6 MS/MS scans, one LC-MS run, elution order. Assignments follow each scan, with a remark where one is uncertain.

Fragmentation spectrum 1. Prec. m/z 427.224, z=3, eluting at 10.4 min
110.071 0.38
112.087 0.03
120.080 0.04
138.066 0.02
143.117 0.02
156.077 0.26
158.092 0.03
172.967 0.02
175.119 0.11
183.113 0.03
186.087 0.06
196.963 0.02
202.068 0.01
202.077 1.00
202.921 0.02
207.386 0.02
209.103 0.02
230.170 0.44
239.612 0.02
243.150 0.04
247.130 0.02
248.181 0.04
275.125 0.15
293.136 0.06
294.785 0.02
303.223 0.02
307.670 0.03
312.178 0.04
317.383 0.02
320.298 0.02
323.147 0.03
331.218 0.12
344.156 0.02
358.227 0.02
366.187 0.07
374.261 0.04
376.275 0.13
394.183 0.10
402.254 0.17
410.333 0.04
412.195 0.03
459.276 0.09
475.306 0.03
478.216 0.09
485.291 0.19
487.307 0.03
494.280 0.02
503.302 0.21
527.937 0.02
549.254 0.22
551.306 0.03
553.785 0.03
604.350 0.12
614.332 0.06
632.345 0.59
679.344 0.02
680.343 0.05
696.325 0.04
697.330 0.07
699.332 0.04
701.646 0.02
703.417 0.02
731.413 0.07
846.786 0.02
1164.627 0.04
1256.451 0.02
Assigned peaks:
156.077 y1 +H
293.136 y2 +H
478.216 y4 +NA
239.612 y4^2+
549.254 y5 +A
331.218 b1 +[TMT6plex]-T
402.254 b2 +A
503.302 b3 +T
632.345 b4 +E
731.413 b5 +V
138.066 y1-H2O
275.125 y2-H2O
485.291 b3-H2O
614.332 b4-H2O
303.223 a1
374.261 a2
475.306 a3
604.350 a4
703.417 a5
158.092 int(AN-CO)
186.087 int(AN)
209.103 int(AH)
323.147 int(NAH)
394.183 int(ANAH)
110.071 H immonium
230.170 whole tag
Match: [TMT6plex]-TATEVANAHH
Confidence: 0.99

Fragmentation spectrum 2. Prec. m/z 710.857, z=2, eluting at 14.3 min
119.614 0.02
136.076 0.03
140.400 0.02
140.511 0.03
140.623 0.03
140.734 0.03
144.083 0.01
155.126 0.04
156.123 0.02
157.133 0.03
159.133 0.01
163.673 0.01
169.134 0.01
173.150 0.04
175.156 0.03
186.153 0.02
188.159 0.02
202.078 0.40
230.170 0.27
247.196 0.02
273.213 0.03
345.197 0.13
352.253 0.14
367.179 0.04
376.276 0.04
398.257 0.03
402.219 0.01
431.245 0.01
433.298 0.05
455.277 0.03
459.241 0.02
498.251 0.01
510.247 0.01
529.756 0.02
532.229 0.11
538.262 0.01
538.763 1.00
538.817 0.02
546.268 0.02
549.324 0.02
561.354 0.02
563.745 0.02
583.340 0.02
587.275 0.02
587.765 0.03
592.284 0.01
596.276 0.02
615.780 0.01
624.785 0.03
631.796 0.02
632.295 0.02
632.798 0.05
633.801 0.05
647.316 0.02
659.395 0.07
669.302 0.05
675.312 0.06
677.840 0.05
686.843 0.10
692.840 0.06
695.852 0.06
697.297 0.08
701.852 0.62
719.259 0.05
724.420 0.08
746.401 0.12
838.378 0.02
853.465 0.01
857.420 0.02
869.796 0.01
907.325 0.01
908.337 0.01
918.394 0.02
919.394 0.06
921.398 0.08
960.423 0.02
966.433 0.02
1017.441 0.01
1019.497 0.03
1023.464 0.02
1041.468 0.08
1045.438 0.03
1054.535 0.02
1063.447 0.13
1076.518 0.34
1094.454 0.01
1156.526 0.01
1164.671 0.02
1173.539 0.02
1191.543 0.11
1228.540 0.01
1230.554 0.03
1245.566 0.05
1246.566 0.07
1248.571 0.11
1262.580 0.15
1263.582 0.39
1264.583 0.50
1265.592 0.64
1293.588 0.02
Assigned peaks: nothing assigned
Match: no reliable match

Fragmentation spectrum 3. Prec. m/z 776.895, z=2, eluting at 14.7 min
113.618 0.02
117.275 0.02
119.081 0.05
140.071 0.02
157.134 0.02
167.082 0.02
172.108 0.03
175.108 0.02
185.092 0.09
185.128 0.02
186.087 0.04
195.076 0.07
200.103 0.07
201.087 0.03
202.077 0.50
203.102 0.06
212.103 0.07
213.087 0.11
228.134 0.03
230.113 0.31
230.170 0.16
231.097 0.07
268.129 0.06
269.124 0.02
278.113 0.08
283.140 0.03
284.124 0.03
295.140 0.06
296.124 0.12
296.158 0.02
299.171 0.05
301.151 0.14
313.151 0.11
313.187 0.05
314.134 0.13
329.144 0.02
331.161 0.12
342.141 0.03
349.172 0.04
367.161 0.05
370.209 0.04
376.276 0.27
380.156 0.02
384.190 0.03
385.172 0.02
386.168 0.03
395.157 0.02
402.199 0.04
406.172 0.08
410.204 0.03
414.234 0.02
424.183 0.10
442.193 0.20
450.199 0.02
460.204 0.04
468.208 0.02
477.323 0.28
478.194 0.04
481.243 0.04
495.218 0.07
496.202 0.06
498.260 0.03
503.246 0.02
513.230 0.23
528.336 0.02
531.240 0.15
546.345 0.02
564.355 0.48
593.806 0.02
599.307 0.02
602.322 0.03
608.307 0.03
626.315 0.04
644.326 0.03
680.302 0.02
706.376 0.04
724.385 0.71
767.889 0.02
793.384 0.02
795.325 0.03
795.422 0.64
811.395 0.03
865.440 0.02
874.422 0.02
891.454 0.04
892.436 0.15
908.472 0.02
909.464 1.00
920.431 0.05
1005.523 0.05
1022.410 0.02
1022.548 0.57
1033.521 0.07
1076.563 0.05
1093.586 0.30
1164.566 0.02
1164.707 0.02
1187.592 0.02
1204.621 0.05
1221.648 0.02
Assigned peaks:
376.276 y1 +K[TMT6plex]
477.323 y2 +T
564.355 y3 +S
724.385 y4 +C[Carbamidomethyl]
795.422 y5 +A
909.464 y6 +N
1022.548 y7 +L
1093.586 y8 +A
1221.648 y9 +Q
231.097 b2 +ET
460.204 b4 +TQ
531.240 b5 +A
644.326 b6 +L
546.345 y3-H2O
706.376 y4-H2O
891.454 y6-H2O
892.436 y6-NH3
1005.523 y7-NH3
1076.563 y8-NH3
1204.621 y9-NH3
602.322 y9-H2O^2+
213.087 b2-H2O
314.134 b3-H2O
442.193 b4-H2O
513.230 b5-H2O
626.315 b6-H2O
811.395 b8-H2O
203.102 a2
503.246 a5
767.889 precursor-H2O^2+
157.134 int(AL-CO)
172.108 int(QA-CO)
185.128 int(AL)
186.087 int(NA)
200.103 int(QA)
212.103 int(TQ-H2O)
228.134 int(LN)
230.113 int(TQ)
283.140 int(TQA-H2O)
299.171 int(ALN)
301.151 int(TQA)
313.151 int(TTQ-H2O)
313.187 int(QAL)
331.161 int(TTQ)
370.209 int(ALNA)
402.199 int(TTQA)
414.234 int(TQAL)
230.170 whole tag
Match: ETTQALNAC[Carbamidomethyl]STK[TMT6plex]
Confidence: 0.99

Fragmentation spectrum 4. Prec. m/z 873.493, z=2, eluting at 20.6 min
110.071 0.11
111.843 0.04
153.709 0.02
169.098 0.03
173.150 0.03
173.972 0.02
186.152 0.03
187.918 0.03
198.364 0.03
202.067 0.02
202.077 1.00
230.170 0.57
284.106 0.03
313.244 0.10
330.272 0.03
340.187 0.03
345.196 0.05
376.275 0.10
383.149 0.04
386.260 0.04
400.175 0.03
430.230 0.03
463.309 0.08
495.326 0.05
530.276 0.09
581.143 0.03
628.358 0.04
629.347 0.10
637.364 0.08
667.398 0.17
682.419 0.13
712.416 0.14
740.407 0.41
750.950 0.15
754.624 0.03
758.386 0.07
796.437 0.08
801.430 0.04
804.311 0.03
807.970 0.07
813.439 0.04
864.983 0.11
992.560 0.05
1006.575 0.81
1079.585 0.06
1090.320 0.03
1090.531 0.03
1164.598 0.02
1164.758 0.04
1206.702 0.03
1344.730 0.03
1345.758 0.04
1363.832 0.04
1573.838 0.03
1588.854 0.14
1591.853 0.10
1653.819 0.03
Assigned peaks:
376.275 y1 +K[TMT6plex]
463.309 y2 +S
667.398 y4 +GF
796.437 y5 +E
1006.575 y7 +PI
1363.832 y8 +K[TMT6plex]
682.419 y8^2+
750.950 y9^2+ +H
807.970 y10^2+ +N
383.149 b3 +MNH
740.407 b4 +K[TMT6plex]
1079.585 b7 +PIE
712.416 a4
864.983 precursor-NH3^2+
340.187 int(PIE)
495.326 int(HK[TMT6plex])
110.071 H immonium
230.170 whole tag
Match: MNHK[TMT6plex]PIEGFSK[TMT6plex]
Confidence: 0.99

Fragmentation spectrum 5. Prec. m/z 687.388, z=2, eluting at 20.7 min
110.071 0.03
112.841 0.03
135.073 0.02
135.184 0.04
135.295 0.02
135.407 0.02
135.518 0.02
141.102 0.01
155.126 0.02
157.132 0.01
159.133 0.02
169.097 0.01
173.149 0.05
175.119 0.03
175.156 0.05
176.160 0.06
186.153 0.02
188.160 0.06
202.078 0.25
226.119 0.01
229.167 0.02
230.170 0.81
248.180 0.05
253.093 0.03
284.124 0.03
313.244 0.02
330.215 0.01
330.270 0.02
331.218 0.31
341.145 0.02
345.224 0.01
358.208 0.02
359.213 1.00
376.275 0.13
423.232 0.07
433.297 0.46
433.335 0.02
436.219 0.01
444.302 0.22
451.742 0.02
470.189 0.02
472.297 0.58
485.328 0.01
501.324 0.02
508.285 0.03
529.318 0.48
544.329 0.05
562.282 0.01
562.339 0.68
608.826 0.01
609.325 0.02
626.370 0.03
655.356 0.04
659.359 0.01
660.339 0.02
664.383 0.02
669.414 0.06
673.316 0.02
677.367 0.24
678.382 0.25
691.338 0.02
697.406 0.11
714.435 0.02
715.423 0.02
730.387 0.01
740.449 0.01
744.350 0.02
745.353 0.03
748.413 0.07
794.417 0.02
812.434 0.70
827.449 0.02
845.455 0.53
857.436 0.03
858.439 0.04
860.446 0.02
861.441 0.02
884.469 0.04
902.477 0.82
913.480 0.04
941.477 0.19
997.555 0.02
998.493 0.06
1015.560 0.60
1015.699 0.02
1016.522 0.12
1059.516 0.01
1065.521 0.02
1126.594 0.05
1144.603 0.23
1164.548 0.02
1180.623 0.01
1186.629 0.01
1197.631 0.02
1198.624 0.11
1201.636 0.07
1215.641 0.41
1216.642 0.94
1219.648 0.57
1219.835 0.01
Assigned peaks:
376.275 y1 +K[TMT6plex]
433.297 y2 +G
562.339 y3 +E
677.367 y4 +D
845.455 y6 +PA
423.232 y6^2+
902.477 y7 +G
451.742 y7^2+
1015.560 y8 +L
508.285 y8^2+
359.213 b1 +[TMT6plex]-E
472.297 b2 +L
529.318 b3 +G
626.370 b4 +P
697.406 b5 +A
812.434 b6 +D
941.477 b7 +E
998.493 b8 +G
544.329 y3-H2O
659.359 y4-H2O
660.339 y4-NH3
730.387 y5-H2O
827.449 y6-H2O
884.469 y7-H2O
997.555 y8-H2O
794.417 b6-H2O
331.218 a1
444.302 a2
501.324 a3
669.414 a5
913.480 a7
678.382 precursor-H2O^2+
141.102 int(PA-CO)
169.097 int(PA)
226.119 int(GPA)
284.124 int(PAD)
341.145 int(GPAD)
470.189 int(PADEG)
230.170 whole tag
Match: [TMT6plex]-ELGPADEGK[TMT6plex]
Confidence: 0.50
Other contenders: [TMT6plex]-EIGPADEGK[TMT6plex] - 0.50
Mass alone cannot separate the I and L versions.

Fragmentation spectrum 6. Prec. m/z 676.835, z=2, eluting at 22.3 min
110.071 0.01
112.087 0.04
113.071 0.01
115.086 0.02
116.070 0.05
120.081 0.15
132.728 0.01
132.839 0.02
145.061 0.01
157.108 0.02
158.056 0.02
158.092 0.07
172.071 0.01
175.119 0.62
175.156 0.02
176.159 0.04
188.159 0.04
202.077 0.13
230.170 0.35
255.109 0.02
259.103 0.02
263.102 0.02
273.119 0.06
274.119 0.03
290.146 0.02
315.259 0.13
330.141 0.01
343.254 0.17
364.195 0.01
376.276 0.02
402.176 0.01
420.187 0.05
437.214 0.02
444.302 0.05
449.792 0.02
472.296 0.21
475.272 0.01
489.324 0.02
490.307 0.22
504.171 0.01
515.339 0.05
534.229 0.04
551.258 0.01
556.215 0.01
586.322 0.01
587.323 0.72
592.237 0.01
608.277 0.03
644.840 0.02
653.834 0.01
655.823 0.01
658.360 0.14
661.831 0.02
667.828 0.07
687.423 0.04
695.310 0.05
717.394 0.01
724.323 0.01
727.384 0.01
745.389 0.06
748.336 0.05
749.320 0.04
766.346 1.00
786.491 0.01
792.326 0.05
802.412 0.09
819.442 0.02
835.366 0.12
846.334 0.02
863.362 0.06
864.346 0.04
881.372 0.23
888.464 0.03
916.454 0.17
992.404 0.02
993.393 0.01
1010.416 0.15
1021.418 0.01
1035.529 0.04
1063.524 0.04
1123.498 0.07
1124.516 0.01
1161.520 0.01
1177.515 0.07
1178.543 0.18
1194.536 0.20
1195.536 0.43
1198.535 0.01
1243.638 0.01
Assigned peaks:
175.119 y1 +R
290.146 y2 +D
437.214 y3 +F
551.258 y4 +N
608.277 y5 +G
695.310 y6 +S
766.346 y7 +A
881.372 y8 +N[Deamidated]
1010.416 y9 +E
343.254 b1 +[TMT6plex]-L
472.296 b2 +E
587.323 b3 +N[Deamidated]
658.360 b4 +A
745.389 b5 +S
802.412 b6 +G
916.454 b7 +N
1063.524 b8 +F
1178.543 b9 +D
157.108 y1-H2O
158.092 y1-NH3
273.119 y2-NH3
420.187 y3-NH3
534.229 y4-NH3
748.336 y7-H2O
749.320 y7-NH3
863.362 y8-H2O
864.346 y8-NH3
992.404 y9-H2O
993.393 y9-NH3
727.384 b5-H2O
1161.520 b9-NH3
315.259 a1
444.302 a2
717.394 a5
888.464 a7
1035.529 a8
667.828 precursor-H2O^2+
145.061 int(SG)
172.071 int(GN)
259.103 int(SGN)
263.102 int(FD)
330.141 int(ASGN)
112.087 R-NH3 immonium
120.081 F immonium
230.170 whole tag
Match: [TMT6plex]-LEN[Deamidated]ASGNFDR
Confidence: 0.99

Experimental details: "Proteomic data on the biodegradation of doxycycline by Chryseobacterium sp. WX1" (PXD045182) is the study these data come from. The sample comes from Chryseobacterium sp. P567. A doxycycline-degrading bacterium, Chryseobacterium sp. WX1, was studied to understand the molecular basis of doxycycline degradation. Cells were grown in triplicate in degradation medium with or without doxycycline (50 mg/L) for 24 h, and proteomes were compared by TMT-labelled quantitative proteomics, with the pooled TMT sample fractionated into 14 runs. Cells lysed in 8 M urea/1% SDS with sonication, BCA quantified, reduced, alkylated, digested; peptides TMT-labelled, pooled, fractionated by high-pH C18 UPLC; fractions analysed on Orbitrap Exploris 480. Sample details: strain: WX1; material: cells; time: 24 h; medium: doxycycline degradation medium. Digestion enzyme: trypsin. Precursors were fragmented using HCD; instrument: Orbitrap Exploris 480.